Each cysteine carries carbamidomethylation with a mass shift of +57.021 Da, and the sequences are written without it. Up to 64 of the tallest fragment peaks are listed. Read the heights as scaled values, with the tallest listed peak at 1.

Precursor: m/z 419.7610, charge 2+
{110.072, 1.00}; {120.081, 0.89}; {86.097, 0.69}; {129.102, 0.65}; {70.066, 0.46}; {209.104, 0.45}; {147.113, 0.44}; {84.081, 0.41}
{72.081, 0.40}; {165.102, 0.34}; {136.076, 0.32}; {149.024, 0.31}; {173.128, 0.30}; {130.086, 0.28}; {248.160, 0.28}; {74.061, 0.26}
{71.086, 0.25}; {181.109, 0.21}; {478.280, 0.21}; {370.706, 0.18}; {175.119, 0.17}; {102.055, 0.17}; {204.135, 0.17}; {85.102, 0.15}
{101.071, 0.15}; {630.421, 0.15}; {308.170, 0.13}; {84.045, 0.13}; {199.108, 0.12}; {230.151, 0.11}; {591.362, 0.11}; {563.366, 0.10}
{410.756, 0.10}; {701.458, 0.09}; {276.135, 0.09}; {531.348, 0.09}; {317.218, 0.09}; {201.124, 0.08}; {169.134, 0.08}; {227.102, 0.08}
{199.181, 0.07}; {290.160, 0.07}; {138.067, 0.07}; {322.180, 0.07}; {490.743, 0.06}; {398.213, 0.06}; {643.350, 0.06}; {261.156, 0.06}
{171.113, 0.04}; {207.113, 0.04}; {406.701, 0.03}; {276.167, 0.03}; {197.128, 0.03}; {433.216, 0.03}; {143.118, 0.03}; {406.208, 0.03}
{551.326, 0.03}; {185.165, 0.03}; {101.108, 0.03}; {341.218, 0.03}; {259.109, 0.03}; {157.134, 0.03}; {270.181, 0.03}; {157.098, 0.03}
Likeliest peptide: HAVLGLTK
Assignment confidence: 0.98
Runners-up: none
Modifications: none | Chemical formula: C38H67N11O10 | Theoretical neutral mass: 837.5072 Da | Mass error: +0.2 ppm | Intensity explained: 55% | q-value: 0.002 | Neutral mass: 837.507 Da
Peak identities:
- 72.081: imm(V)
- 74.061: imm(T)
- 84.081: imm(K-NH3)
- 86.097: imm(L/I)
- 101.108: imm(K)
- 110.072: imm(H)
- 129.102: y1-H2O
- 130.086: y1-NH3
- 143.118: int AV-CO
- 147.113: y1
- 171.113: int AV
- 181.109: a2
- 201.124: y4-NH3++
- 209.104: b2
- 230.151: y2-H2O
- 248.160: y2
- 270.181: int VLG
- 290.160: b3-H2O
- 308.170: b3
- 341.218: int AVLG
- 410.756: prec-H2O++
- 478.280: b5
- 531.348: y5
- 563.366: a6
- 591.362: b6
- 630.421: y6
- 701.458: y7

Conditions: The proteins underwent trypsin digestion. Acquisition instrument: Q Exactive HF.